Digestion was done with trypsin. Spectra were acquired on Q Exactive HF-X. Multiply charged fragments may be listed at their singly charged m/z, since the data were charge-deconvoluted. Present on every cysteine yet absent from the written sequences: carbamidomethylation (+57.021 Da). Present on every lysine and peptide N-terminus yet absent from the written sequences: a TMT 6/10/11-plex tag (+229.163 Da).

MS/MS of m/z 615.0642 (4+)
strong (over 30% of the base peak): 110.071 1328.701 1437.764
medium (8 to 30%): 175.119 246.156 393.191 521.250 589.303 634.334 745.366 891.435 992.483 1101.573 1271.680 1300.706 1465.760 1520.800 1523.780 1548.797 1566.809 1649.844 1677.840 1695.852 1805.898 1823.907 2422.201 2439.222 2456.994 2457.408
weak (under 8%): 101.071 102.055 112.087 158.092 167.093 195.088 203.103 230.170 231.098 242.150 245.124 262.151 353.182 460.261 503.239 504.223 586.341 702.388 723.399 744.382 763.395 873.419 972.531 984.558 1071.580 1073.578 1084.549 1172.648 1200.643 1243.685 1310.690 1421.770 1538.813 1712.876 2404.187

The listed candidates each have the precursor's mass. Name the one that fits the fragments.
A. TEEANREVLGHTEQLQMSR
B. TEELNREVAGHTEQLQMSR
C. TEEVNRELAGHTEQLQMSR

B, peptide TEELNREVAGHTEQLQMSR. Matched b and y ions: 15 for A, 19 for B and 16 for C.

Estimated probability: 0.99
Fragment matches: Q immonium 101.071; E immonium 102.055; H immonium 110.071; R-NH3 immonium 112.087; y_1-NH3 158.092; int GH-CO 167.093; y_1 175.119; int GH 195.088; int TE-CO 203.103; whole tag 230.170; int TE 231.098; int QL 242.150; y_2-NH3 245.124; y_2 262.151; y_3 393.191; b_2 460.261; y_4-H2O 503.239; y_4-NH3 504.223; y_4 521.250; b_3 589.303; y_5 634.334; b_4 702.388; y_6-H2O 744.382; y_6-NH3 745.366; y_7-H2O 873.419; y_7 891.435; b_6 972.531; y_8 992.483; a_7 1073.578; b_7-NH3 1084.549; b_7 1101.573; a_8 1172.648; b_8 1200.643; a_9 1243.685; b_9 1271.680; a_10 1300.706; b_10-H2O 1310.690; b_10 1328.701; a_11 1437.764; b_11 1465.760; a_12 1538.813; b_12-H2O 1548.797; b_12 1566.809; b_13-H2O 1677.840; b_13 1695.852; b_14-H2O 1805.898; b_14 1823.907